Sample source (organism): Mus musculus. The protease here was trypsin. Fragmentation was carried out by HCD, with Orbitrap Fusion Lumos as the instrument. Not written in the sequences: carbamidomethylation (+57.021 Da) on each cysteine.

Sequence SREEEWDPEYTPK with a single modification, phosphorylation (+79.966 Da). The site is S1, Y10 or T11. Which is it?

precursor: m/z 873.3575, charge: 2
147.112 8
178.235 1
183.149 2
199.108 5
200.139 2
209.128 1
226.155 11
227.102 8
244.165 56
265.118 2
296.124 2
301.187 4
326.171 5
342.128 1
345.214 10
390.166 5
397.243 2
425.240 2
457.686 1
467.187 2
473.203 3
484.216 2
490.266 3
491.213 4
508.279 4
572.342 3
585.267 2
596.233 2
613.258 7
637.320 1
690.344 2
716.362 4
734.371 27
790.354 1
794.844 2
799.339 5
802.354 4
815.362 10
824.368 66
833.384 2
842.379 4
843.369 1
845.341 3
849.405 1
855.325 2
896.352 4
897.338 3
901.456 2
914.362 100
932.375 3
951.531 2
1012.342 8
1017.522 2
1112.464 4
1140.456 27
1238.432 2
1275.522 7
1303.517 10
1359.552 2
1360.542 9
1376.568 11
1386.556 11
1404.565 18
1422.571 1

Position of the modification: S1. Written out: S(+79.97)REEEWDPEYTPK. The assignment to S1 agrees with y4 at 508.279, y6 at 734.371 and b7 at 1012.342, while the assignment to Y10 does not. On the basis of y3 at 345.214, y6 at 734.371 and b7 at 1012.342, the site that fits is S1, not T11.

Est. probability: 99%
Peak labels: 147.112 [y1], 199.108 [TP internal], 226.155 [y2-H2O], 227.102 [PE internal], 244.165 [y2], 265.118 [YT internal], 342.128 [DPE internal], 345.214 [y3], 390.166 [PEY internal], 457.686 [b7-H3PO4 2+], 484.216 [b4-H3PO4], 490.266 [y4-H2O], 491.213 [PEYT internal], 508.279 [y4], 613.258 [b5-H3PO4], 637.320 [y5], 716.362 [y6-H2O], 734.371 [y6], 799.339 [b6-H3PO4], 824.368 [precursor-H3PO4 2+], 849.405 [y7], 914.362 [b7-H3PO4], 1012.342 [b7], 1140.456 [b9-H3PO4], 1238.432 [b9], 1303.517 [b10-H3PO4], 1404.565 [b11-H3PO4]